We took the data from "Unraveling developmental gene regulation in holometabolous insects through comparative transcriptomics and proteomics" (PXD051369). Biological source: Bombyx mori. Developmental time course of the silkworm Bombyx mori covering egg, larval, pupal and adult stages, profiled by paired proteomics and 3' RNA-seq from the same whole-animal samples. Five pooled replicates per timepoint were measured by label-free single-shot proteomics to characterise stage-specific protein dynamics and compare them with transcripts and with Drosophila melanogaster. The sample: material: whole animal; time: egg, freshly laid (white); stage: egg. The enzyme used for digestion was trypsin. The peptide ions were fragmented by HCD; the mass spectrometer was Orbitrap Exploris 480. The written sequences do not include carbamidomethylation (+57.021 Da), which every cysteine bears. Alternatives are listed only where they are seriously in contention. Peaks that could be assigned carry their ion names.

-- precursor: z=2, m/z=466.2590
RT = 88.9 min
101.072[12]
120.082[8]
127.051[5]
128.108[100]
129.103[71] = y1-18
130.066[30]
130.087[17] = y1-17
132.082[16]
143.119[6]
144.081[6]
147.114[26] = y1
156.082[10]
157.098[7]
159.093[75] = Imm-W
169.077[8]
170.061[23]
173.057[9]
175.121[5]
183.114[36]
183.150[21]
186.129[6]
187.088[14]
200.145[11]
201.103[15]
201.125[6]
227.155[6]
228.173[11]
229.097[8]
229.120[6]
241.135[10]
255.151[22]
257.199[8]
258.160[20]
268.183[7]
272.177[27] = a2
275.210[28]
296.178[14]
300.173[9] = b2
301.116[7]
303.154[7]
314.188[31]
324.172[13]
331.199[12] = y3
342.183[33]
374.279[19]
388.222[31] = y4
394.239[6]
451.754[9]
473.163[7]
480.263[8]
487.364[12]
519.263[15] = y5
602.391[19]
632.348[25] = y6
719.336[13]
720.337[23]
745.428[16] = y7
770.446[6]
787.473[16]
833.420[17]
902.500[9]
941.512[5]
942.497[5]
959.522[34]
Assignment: WLLMGPSK
Assignment confidence: almost certain, 99%
Mods: none
Share of listed intensity explained: 29%
Protein: Egg-specific protein (693022, Q17219)
Observed mass: 930.503 Da
Order not shown by the fragments: P6-S7